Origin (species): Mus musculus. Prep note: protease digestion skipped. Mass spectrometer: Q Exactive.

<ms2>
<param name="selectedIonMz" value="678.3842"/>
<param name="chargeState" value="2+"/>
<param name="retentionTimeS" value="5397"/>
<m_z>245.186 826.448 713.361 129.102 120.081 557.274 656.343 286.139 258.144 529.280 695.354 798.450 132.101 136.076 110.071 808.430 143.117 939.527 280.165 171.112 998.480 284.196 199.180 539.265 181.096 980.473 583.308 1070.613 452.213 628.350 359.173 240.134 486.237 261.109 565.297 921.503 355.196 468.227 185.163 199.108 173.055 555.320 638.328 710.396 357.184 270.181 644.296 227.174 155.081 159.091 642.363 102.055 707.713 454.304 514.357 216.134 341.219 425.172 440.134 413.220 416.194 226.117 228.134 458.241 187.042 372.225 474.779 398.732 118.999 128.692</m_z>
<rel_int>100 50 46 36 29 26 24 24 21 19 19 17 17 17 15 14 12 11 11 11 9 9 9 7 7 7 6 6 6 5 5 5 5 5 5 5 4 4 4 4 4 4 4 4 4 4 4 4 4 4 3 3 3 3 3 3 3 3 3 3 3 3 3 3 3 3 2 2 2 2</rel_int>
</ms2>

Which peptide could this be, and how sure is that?
- DGIPTVGMAVGILL (99%)

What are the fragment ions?
132.101 [y1], 173.055 [b2], 227.174 [y2-H2O], 228.134 [int AVG], 245.186 [y2], 258.144 [a3], 270.181 [int VGI], 284.196 [int GIL], 286.139 [b3], 341.219 [int AVGI], 355.196 [int PTVG], 359.173 [int VGMA], 486.237 [int PTVGM], 514.357 [y5], 557.274 [int PTVGMA], 565.297 [b6-H2O], 583.308 [b6], 980.473 [b11-H2O], 998.480 [b11], 1070.613 [y11]